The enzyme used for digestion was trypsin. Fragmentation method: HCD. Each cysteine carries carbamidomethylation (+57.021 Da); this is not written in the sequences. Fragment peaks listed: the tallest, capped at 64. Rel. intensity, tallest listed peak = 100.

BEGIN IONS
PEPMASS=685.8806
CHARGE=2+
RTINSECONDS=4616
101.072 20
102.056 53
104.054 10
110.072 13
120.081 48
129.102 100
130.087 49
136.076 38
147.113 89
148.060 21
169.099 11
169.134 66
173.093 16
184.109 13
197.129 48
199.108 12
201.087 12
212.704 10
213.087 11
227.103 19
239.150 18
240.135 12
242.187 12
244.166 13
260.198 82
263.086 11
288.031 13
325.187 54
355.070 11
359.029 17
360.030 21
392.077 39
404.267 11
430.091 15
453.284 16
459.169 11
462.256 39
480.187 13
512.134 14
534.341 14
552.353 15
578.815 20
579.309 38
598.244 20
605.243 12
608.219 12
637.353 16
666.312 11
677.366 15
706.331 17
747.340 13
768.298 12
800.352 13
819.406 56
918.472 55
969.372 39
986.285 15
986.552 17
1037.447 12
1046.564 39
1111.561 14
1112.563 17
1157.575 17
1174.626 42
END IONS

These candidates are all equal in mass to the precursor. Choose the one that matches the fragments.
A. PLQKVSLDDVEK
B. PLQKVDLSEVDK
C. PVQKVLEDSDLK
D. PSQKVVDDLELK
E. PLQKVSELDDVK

Result: C, PVQKVLEDSDLK.

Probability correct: 0.99
Peak annotations:
129.10 y1-H2O
147.11 y1
260.20 y2
169.13 a2
819.41 y7
918.47 y8
325.19 b3
102.06 Imm-E
130.09 y1-NH3
197.13 b2
1174.63 y10
1046.56 y9
462.26 y4
579.31 y10-NH3^2
101.07 Imm-Q
578.82 y10-H2O^2
706.33 y6
1112.56 b10 M+1
637.35 y11^2
453.28 b4
677.37 precursor-NH3^2
552.35 b5
534.34 b5-H2O
1111.56 b10
242.19 y2-H2O